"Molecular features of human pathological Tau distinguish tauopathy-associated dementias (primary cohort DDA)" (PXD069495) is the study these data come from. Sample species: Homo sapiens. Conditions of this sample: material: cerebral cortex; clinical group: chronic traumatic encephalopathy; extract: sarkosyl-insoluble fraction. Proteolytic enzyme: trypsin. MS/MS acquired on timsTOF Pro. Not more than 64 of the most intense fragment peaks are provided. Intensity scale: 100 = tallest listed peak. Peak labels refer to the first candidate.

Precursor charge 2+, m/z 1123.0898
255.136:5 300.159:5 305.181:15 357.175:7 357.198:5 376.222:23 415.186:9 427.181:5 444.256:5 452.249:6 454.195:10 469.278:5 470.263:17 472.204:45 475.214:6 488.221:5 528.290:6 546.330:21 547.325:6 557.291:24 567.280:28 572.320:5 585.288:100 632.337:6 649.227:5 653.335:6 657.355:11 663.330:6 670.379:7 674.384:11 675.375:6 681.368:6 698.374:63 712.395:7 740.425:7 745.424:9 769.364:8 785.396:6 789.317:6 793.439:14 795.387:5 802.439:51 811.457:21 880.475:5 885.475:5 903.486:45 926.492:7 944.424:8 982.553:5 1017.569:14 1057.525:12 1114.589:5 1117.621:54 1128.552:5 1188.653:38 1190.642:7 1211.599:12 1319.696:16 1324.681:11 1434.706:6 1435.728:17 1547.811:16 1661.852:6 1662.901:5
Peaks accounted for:
y(3) +TGK: 305.181
y(4) +A: 376.222
y(6) +GI: 546.330
y(7) +Q: 674.384
y(8) +A: 745.424
y(9) +G: 802.439
y(10) +T: 903.486
y(12) +TL: 1117.621
y(13) +A: 1188.653
y(14) +M: 1319.696
y(15) +D: 1434.706
y(16) +L: 1547.811
b(4): 357.175
b(5) +D: 472.204
b(6) +I: 585.288
b(7) +I: 698.374
b(8) +L: 811.457
b(9) +D: 926.492
b(10) +M: 1057.525
b(11) +A: 1128.552
y(7)-NH3: 657.355
y(10)-H2O: 885.475
b(5)-H2O: 454.195
b(6)-H2O: 567.280
b(8)-H2O: 793.439
b(12)-H2O: 1211.599
b(13)-H2O: 1324.681
a(6): 557.291
a(7): 670.379
precursor-NH3^2: 1114.589
Best candidate: DLGADIILDMATLTGAQGIATGK
Confidence in the match: 99%
Molecular formula: C96H165N25O34S
Monoisotopic mass: 2244.1671 Da
Precursor mass error: -0.9 ppm
Bonds covered: 15 of 22
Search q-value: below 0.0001
Order not shown by the fragments: D1-A4, T12-L13, G18-I19, T21-K23